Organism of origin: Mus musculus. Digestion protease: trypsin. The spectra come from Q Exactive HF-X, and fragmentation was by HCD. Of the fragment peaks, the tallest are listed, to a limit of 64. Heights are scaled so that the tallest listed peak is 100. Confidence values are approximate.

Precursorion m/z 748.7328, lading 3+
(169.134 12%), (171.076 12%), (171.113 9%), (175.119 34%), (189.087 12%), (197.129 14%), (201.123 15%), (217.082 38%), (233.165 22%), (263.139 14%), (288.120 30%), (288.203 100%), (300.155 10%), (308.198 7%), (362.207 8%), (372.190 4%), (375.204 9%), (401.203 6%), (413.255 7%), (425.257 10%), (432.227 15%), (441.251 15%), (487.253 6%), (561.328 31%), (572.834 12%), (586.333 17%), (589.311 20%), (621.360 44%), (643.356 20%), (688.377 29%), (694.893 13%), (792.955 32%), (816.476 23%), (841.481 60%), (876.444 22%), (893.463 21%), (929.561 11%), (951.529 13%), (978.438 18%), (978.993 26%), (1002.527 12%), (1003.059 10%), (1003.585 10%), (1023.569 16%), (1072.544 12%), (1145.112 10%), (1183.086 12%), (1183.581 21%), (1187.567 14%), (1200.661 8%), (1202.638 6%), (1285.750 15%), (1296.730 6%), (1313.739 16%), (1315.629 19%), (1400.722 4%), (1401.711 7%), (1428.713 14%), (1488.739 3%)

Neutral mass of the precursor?
M = (m/z − 1.00728) × 3 = 2243.177 Da.

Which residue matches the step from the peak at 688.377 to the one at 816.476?
The interval measures 128.099 and matches lysine (K), residue mass 128.095.

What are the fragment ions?
175.119,y1
288.203,y2
487.253,internal-EPFL
589.311,y4
643.356,b5
688.377,y5
816.476,y6
929.561,y7
978.993,b18²⁺
1072.544,b10
1187.567,b11
1315.629,b13
1400.722,a14
1401.711,y13
1428.713,b14
1488.739,y14

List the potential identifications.
REPFLLSGGDDGALKVWDLR - very strong

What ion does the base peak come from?
The signal at m/z 288.203 corresponds to y2, namely the last 2 residues (LR), charge 1+.

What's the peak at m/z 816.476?
Peak at m/z 816.476, assigned y6: the last 6 residues (KVWDLR), charge 1+.

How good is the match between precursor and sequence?
With a calculated m/z of 748.7306, the error comes to +3.0 ppm.